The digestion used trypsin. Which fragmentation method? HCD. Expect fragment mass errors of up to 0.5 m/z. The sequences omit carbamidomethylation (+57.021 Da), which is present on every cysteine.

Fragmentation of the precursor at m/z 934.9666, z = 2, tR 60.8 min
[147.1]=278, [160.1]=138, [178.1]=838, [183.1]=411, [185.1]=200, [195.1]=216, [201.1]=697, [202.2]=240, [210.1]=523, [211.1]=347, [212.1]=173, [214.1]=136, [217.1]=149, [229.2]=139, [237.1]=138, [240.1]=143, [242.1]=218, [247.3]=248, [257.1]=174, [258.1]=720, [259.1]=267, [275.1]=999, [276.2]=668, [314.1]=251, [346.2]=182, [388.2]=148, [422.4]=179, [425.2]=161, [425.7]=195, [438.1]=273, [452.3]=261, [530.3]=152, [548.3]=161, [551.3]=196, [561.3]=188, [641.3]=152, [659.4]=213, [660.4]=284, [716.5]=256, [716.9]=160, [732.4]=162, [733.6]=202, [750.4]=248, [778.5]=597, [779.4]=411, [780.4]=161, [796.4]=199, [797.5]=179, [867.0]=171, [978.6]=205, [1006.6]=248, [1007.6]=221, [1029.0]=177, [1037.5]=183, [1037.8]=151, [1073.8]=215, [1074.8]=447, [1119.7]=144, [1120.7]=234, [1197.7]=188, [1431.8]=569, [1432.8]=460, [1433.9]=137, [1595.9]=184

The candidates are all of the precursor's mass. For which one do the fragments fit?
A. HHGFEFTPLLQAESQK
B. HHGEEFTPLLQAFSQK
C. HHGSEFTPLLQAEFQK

Pick C, HHGSEFTPLLQAEFQK. b and y ions matched in the spectrum: 3 for A, 3 for B and 12 for C.

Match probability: 99%
Ion assignments: 147.1 (y1) | 247.3 (a2) | 257.1 (b2-H2O or y2-H2O) | 275.1 (y2 or b2) | 314.1 (b3-H2O) | 422.4 (y3) | 530.3 (b5-H2O) | 548.3 (b5) | 551.3 (y4) | 732.4 (y6-H2O) | 750.4 (y6) | 796.4 (b7) | 1006.6 (b9) | 1119.7 (b10)